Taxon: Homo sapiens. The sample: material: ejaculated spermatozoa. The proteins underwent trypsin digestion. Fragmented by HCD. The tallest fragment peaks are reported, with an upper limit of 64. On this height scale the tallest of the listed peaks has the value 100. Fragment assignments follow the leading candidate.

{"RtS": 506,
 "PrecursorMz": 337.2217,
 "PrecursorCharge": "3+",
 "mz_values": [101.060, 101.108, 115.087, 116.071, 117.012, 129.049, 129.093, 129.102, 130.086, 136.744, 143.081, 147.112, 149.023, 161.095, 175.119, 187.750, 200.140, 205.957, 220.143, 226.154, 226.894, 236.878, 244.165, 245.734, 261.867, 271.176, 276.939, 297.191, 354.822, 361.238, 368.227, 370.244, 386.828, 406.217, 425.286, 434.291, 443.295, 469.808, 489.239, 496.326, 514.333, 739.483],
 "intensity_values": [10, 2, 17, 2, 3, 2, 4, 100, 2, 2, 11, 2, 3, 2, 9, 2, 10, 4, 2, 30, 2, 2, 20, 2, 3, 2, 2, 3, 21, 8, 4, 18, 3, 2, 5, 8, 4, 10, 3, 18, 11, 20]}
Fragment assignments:
| m/z | ion |
|---|---|
| 147.11 | y1 +K |
| 244.17 | y2 +P |
| 443.30 | y4 +AK |
| 514.33 | y5 +A |
| 739.48 | y7 +PK |
| 370.24 | y7++ |
| 434.29 | y8++ +K |
| 469.81 | y9++ +A |
| 143.08 | b2 +AA |
| 271.18 | b3 +K |
| 368.23 | b4 +P |
| 496.33 | b5 +K |
| 129.10 | y1-H2O |
| 130.09 | y1-NH3 |
| 226.15 | y2-H2O |
| 425.29 | y4-H2O |
| 115.09 | a2 |
| 297.19 | internal-AKP |
| 101.11 | K immonium |
Peptide call: AAKPKAAKPK
Probability: 99%
Modifications: none
From protein: Histone H1.5 (H1-5, P16401)
Taxon: Homo sapiens
Neutral mass: 1008.643 Da
Stretches of unproven order: A7-K8